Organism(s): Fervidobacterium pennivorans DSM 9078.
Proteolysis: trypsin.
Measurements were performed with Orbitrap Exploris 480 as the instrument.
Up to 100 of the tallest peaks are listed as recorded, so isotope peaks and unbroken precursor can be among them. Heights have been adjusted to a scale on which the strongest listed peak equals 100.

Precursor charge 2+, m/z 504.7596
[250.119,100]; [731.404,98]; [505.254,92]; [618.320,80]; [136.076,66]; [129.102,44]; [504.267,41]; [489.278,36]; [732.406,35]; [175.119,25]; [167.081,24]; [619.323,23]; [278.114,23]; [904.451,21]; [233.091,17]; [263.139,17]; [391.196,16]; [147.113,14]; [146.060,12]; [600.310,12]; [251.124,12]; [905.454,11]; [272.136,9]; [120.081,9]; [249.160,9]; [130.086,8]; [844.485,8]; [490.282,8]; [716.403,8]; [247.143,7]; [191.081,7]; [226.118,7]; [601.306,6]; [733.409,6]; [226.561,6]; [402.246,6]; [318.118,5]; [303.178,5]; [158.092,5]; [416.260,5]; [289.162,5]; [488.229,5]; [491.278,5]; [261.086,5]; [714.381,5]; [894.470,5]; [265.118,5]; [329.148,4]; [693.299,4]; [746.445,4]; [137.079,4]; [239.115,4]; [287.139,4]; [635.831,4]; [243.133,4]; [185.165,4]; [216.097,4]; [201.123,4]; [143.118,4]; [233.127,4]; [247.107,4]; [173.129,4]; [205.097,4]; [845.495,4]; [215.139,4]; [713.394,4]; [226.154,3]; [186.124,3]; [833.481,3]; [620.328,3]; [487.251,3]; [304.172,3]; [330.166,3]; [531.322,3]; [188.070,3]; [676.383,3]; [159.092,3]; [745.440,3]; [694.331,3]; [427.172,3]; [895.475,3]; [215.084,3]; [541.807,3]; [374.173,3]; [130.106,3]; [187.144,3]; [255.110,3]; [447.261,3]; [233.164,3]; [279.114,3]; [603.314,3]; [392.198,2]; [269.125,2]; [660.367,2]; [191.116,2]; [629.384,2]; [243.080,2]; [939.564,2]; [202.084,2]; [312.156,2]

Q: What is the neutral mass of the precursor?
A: The calculation (m/z − 1.00728) × 2 returns 1007.505 Da.

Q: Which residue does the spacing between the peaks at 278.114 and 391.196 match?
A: The gap is 113.082, which matches leucine or isoleucine (L/I), residue mass 113.084.

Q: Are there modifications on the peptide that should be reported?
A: No modifications to list.

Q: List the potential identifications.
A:
1) NYIESINR (0.99)

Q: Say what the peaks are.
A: 136.08 -> immonium Y | 137.08 -> immonium Y isotope | 158.09 -> y1-NH3 | 173.13 -> internal SI-CO | 175.12 -> y1 | 201.12 -> internal SI | 215.14 -> internal IE-CO | 243.13 -> internal IE | 250.12 -> a2 | 251.12 -> a2 isotope | 261.09 -> b2-NH3 | 272.14 -> y2-NH3 | 278.11 -> b2 | 279.11 -> b2 isotope | 289.16 -> y2 | 312.16 -> internal IES-H2O | 330.17 -> internal IES | 374.17 -> b3-NH3 | 391.20 -> b3 | 392.20 -> b3 isotope | 402.25 -> y3 | 489.28 -> y4 | 490.28 -> y4 isotope | 600.31 -> y5-H2O | 618.32 -> y5 | 619.32 -> y5 isotope | 620.33 -> y5 2nd isotope | 713.39 -> y6-H2O | 714.38 -> y6-NH3 | 731.40 -> y6 | 732.41 -> y6 isotope | 733.41 -> y6 2nd isotope | 894.47 -> y7 | 895.48 -> y7 isotope

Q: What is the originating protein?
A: ABC-type dipeptide transport system, periplasmic component (Ferpe_0409, H9UAK6), residues 128 to 135.

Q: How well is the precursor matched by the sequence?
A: The calculated m/z equals 504.7591; accordingly, the error equals +1.0 ppm.